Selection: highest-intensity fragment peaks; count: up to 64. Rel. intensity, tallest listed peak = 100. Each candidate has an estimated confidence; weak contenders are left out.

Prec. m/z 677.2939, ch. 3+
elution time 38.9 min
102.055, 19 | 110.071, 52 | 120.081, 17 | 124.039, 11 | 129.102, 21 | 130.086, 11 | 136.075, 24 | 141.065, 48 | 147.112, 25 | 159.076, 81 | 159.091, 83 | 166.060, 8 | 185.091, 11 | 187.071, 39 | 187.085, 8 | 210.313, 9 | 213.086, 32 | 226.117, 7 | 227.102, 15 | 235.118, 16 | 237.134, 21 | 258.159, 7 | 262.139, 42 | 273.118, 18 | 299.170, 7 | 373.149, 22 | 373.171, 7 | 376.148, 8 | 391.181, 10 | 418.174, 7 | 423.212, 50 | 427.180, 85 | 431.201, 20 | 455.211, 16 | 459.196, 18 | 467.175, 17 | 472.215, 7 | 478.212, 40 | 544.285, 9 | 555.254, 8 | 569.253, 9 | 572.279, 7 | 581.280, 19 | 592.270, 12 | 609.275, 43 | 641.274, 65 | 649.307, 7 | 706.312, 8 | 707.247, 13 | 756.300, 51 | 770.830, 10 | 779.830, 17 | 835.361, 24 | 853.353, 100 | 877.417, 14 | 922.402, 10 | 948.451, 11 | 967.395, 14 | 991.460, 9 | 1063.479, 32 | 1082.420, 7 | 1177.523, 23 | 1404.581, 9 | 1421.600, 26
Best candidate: GEWVHPEIDNPDYSEDK (firm)
Mods: none | Molecular formula: C89H124N22O33 | Theoretical neutral mass: 2028.8701 Da | Cleavages seen: 14 of 16 | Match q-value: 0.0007 | Protein: Calreticulin (LOC116307343, A0A6P8J0L6) | Residues: 286-302 | Measured neutral mass: 2028.860 Da | Order taken from the database: G1-E2, P6-E7
Explained peaks: 102.055 (immonium E), 110.071 (immonium H), 129.102 (y1-H2O), 130.086 (y1-NH3), 136.075 (immonium Y), 147.112 (y1), 159.076 (a2), 159.091 (immonium W), 185.091 (int(PD-CO)), 187.071 (b2), 213.086 (int(PD)), 227.102 (int(PE)), 235.118 (int(HP)), 237.134 (int(VH)), 262.139 (y2), 373.149 (b3), 373.171 (y3-H2O), 376.148 (int(PDY)), 391.181 (y3), 418.174 (y7-H2O++), 423.212 (int(WVH)), 427.180 (y7++), 455.211 (int(PEID)), 472.215 (b4), 478.212 (y4), 569.253 (int(PEIDN)), 581.280 (a5), 609.275 (b5), 641.274 (y5), 707.247 (int(PDYSED)), 756.300 (y6), 770.830 (y13-H2O++), 779.830 (y13++), 835.361 (b7), 853.353 (y7), 922.402 (y15++), 948.451 (b8), 967.395 (y8), 1063.479 (b9), 1082.420 (y9), 1177.523 (b10), 1404.581 (y12-NH3), 1421.600 (y12)

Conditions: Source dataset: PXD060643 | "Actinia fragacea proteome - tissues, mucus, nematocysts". The sample is from Actinia fragacea. Recorded for this sample: extract: SDT buffer protein extract, trypsin digest. enzyme=trypsin. Instrument = Q Exactive HF; fragmentation = HCD.